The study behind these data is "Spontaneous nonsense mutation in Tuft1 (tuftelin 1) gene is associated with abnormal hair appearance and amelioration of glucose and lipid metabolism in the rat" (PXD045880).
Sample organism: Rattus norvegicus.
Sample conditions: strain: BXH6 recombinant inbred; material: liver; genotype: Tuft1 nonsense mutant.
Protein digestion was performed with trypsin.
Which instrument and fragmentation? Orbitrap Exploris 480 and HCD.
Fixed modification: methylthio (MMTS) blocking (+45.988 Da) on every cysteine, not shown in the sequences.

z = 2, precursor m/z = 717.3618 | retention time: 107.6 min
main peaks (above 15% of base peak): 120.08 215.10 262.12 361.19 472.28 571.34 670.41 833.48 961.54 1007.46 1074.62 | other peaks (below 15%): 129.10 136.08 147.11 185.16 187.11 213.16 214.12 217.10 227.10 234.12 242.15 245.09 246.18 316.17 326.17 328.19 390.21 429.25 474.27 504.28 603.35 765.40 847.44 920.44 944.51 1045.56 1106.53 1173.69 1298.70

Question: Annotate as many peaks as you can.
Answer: y_1 +K (147.11), y_3 +WG (390.21), y_8 (1007.46), y_9 +V (1106.53), b_2 +DV (215.10), b_3 +L (328.19), y_1-H2O (129.10), a_2 (187.11), F immonium (120.08), Y immonium (136.08)

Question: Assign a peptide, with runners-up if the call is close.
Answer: DVLVSGYYFWGK, confident
Likely also present: FNVLQYVVPEVK/2 at m/z 717.91, with y_2 (246.18), b_2 (262.12), b_3 (361.19), y_4 (472.28), b_4 (474.27), y_5 (571.34), y_6 (670.41), b_6 (765.40), y_7 (833.48), y_8 (961.54), y_9 (1074.62), y_10 (1173.69)